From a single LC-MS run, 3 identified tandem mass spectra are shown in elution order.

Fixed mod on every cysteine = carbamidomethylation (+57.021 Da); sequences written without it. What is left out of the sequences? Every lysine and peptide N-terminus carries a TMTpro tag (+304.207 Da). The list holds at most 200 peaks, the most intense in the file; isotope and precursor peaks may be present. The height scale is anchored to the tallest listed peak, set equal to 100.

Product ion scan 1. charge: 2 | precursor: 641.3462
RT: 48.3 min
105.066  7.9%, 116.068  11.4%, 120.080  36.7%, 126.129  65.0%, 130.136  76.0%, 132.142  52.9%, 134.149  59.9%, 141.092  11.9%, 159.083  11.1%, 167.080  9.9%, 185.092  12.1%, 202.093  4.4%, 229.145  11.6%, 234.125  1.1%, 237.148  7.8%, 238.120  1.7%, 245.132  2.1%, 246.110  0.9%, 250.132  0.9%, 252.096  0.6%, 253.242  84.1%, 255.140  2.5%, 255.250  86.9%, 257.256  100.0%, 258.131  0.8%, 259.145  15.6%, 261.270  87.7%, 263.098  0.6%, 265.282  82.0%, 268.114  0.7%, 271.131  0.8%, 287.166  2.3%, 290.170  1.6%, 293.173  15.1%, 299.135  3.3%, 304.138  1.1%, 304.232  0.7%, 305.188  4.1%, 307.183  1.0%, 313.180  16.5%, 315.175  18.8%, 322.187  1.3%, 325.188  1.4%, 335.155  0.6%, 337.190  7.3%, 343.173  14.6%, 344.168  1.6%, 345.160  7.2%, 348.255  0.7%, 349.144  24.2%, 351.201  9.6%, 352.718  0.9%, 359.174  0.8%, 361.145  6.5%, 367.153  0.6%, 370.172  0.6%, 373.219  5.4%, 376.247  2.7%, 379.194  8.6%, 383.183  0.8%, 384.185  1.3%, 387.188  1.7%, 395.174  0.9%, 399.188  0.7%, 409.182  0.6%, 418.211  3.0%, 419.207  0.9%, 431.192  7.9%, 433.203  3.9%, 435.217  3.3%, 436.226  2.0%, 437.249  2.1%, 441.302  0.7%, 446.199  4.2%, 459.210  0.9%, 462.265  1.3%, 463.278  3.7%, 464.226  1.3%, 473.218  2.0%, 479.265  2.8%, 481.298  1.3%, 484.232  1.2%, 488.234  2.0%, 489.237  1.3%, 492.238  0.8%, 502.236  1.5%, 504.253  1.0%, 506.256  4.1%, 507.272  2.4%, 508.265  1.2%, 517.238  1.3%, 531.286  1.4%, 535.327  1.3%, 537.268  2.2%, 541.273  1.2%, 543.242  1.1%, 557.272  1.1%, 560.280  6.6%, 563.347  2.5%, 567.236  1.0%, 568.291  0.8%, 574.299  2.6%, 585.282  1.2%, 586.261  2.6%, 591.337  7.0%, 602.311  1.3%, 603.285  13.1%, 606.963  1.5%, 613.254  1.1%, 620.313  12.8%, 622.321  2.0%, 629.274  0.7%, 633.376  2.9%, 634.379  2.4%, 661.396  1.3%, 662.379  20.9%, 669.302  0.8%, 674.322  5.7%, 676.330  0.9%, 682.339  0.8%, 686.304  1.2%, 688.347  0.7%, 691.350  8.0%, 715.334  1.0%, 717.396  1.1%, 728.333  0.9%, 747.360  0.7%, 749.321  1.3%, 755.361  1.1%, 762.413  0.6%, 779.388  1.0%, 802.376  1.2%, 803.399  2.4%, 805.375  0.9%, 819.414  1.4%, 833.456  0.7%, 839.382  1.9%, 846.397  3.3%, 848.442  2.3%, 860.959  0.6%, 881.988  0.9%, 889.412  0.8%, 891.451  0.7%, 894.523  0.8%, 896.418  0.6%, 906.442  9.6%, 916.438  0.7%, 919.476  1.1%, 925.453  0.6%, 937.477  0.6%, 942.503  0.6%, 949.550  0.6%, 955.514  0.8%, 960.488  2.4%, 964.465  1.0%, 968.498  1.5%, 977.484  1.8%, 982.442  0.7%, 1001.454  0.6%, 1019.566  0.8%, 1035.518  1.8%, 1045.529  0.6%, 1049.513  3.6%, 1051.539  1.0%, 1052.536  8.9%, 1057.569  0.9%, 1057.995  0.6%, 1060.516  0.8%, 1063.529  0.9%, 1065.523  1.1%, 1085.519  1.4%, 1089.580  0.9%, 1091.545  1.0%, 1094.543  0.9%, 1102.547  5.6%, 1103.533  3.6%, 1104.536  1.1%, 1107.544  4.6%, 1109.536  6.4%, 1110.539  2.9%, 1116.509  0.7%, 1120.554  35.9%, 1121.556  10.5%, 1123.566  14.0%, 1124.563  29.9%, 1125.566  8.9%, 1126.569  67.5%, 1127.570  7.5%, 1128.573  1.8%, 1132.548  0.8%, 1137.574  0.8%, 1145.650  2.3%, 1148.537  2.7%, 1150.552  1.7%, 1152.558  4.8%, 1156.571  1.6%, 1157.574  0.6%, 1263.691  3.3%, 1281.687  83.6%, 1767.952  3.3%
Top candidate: ASQAPSNFR
Estimated confidence: 0.90
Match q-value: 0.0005
Ion assignments: y_2 (322.187) | y_3 (436.226) | y_5 (620.313) | y_6 (691.350) | y_7 (819.414) | y_8 (906.442) | b_1 (376.247) | b_2 (463.278) | b_3 (591.337) | b_4 (662.379) | b_7 (960.488) | y_3-17 (419.207) | y_5-18 (602.311) | y_5-17 (603.285) | y_6-17 (674.322) | y_7-17 (802.376) | y_8-17 (889.412) | b_7-18 (942.503) | b_8-18 (1089.580) | a_1 (348.255) | a_3 (563.347) | a_4 (634.379) | prec (1281.687) | immonium F (120.080) | reporter (126.129) | reporter (130.136) | reporter (132.142) | reporter (134.149)

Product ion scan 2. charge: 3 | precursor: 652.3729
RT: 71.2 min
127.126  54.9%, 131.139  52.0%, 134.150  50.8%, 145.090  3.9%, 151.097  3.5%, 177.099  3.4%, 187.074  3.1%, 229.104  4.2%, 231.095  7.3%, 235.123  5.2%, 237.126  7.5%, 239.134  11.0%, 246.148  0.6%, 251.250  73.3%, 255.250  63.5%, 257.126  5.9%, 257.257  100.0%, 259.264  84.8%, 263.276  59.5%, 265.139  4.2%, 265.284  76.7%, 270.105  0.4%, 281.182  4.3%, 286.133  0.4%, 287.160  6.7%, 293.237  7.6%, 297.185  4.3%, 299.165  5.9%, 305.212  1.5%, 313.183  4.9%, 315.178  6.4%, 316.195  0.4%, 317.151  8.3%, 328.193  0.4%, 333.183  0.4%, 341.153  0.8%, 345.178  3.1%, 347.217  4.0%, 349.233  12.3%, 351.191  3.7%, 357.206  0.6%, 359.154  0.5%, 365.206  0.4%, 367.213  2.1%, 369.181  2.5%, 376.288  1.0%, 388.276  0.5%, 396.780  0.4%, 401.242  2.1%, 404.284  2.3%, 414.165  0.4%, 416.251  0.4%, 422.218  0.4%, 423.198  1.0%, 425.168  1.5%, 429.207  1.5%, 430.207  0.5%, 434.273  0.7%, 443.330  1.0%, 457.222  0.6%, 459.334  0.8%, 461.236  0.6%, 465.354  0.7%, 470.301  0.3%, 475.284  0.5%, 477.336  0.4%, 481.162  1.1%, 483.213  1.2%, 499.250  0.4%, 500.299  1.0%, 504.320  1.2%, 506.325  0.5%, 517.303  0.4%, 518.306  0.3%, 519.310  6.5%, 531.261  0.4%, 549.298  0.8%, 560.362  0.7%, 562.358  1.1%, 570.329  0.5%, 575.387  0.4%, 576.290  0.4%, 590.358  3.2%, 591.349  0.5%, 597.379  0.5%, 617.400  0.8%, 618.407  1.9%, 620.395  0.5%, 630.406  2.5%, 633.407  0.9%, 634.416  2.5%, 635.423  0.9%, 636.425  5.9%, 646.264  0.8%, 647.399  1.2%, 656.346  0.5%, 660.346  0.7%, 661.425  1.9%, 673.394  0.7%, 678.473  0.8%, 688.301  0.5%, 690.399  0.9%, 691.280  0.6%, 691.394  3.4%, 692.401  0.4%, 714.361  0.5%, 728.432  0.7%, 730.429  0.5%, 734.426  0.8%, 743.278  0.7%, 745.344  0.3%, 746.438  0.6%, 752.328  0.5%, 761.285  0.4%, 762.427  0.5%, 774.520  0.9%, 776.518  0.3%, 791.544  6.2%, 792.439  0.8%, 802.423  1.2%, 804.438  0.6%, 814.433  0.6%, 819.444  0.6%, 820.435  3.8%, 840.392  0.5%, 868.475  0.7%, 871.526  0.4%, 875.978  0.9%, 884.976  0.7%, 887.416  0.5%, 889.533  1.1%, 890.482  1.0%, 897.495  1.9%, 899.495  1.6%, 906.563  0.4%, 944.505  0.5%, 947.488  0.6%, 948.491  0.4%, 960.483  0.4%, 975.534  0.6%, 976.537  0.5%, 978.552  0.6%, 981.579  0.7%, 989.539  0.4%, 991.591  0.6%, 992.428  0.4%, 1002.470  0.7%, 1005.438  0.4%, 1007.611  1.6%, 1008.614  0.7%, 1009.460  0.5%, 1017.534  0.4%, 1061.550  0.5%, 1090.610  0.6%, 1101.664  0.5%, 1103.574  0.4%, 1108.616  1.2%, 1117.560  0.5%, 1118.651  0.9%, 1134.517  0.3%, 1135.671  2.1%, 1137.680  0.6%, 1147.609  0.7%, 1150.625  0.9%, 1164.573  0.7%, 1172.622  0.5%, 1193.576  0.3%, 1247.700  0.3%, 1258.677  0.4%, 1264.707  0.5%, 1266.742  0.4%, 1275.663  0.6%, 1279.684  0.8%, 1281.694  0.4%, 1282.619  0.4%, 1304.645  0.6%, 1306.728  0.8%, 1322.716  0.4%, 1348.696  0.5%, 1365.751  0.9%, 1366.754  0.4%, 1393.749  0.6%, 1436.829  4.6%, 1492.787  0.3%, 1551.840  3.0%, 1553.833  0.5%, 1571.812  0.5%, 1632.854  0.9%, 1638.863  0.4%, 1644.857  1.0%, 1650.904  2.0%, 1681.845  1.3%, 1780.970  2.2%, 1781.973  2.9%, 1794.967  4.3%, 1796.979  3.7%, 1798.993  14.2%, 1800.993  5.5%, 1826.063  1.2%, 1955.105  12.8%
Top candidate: VDATEQTDLAKR
Estimated confidence: 0.90
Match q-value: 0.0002
Ion assignments: y_4 (791.544) | y_5 (906.563) | y_6 (1007.611) | y_6^2 (504.320) | y_7 (1135.671) | y_8 (1264.707) | y_9 (1365.751) | y_10 (1436.829) | y_11 (1551.840) | b_1 (404.284) | b_2 (519.310) | b_3 (590.358) | b_4 (691.394) | b_5 (820.435) | b_8 (1164.573) | b_10 (1348.696) | b_11 (1780.970) | y_3-17 (661.425) | y_4-17 (774.520) | y_5-17 (889.533) | y_7-17 (1118.651) | y_8-17 (1247.700) | b_4-18 (673.394) | b_5-18 (802.423) | a_1 (376.288) | a_3 (562.358) | a_5 (792.439) | prec (1955.105) | whole tag (305.212) | reporter (127.126) | reporter (131.139) | reporter (134.150) | b_4 13C (692.401) | y_6 13C (1008.614) | y_9 13C (1366.754) | b_11 13C (1781.973)

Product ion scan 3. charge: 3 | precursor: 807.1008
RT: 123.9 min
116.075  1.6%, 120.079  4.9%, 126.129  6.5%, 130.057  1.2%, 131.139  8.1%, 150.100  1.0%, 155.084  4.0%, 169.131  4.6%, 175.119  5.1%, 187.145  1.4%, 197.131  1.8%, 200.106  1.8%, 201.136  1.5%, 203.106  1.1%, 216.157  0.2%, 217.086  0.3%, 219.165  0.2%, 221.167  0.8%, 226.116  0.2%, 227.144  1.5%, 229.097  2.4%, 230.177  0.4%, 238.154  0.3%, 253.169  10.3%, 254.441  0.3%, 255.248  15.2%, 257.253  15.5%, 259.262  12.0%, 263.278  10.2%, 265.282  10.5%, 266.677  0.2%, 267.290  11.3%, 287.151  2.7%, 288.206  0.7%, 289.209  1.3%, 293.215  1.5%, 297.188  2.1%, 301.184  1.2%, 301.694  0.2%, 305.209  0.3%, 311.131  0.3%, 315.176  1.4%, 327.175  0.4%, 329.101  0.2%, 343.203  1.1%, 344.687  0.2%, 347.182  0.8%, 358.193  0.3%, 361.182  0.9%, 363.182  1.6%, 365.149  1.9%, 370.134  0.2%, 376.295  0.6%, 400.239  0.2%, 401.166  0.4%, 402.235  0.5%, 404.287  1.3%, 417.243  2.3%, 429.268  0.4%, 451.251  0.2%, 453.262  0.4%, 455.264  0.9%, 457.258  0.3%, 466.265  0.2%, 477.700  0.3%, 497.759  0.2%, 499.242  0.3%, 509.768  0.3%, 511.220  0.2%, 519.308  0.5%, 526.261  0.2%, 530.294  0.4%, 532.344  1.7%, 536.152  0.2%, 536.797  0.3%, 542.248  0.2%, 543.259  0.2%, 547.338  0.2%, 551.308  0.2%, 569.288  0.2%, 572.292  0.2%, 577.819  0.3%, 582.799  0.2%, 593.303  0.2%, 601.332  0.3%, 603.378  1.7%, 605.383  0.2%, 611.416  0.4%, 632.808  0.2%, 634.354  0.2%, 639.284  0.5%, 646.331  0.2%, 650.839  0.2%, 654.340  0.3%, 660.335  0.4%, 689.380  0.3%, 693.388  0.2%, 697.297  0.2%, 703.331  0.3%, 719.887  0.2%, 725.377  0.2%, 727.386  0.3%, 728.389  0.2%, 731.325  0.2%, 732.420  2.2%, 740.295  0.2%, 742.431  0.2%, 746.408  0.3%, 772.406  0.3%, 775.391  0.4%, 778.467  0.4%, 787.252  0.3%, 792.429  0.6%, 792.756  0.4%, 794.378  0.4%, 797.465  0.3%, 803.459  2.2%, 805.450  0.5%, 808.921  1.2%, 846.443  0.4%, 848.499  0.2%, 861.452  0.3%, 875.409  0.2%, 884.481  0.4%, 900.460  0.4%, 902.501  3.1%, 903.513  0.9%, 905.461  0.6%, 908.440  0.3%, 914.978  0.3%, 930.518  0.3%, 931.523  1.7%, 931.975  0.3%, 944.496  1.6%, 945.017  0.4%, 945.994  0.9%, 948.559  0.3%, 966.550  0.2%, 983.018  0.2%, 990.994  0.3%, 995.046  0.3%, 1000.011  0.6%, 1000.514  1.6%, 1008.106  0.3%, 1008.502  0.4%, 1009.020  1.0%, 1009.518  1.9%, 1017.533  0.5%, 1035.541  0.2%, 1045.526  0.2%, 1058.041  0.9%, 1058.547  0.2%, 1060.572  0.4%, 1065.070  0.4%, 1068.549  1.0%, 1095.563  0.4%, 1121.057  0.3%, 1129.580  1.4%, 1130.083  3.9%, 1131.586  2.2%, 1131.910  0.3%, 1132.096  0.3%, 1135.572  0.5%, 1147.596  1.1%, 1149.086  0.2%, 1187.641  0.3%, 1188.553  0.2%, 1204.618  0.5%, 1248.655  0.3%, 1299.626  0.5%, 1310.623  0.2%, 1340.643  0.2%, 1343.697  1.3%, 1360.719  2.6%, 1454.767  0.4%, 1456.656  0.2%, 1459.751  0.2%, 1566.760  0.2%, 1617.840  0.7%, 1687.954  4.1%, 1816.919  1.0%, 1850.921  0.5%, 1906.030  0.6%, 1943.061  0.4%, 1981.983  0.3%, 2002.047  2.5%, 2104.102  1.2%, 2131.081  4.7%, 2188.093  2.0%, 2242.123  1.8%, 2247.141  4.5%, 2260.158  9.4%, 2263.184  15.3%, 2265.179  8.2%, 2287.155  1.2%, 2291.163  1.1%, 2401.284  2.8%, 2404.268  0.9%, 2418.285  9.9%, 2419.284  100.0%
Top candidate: VQAEAQQPVFDTLRDELR
Estimated confidence: 0.90
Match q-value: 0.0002
Ion assignments: y_1 (175.119) | y_2 (288.206) | y_3 (417.243) | y_5^2 (344.687) | y_7 (902.501) | y_8 (1017.533) | y_9^2 (582.799) | y_11 (1360.719) | y_13^2 (808.921) | y_15 (1816.919) | y_16^2 (944.496) | y_17^2 (1008.502) | b_1 (404.287) | b_2 (532.344) | b_3 (603.378) | b_4 (732.420) | b_5 (803.459) | b_6 (931.523) | y_7-18 (884.481) | y_8-17 (1000.514) | y_11-17 (1343.697) | y_15-17^2 (900.460) | y_17-17^2 (1000.011) | b_16-17^2 (1058.041) | a_1 (376.295) | prec (2419.284) | immonium F (120.079) | reporter (126.129) | reporter (131.139) | b_16-17^2 13C (1058.547)

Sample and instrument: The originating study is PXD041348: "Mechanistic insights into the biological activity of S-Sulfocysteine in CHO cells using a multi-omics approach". Organism of origin: Cricetulus griseus. Sample conditions: run type: fraction series; strain: CHO-K1 GS; material: cells; extract: tryptic peptides, high pH reversed-phase fraction; fraction: fraction 2. Protease for the digest: trypsin. Measured on timsTOF Pro.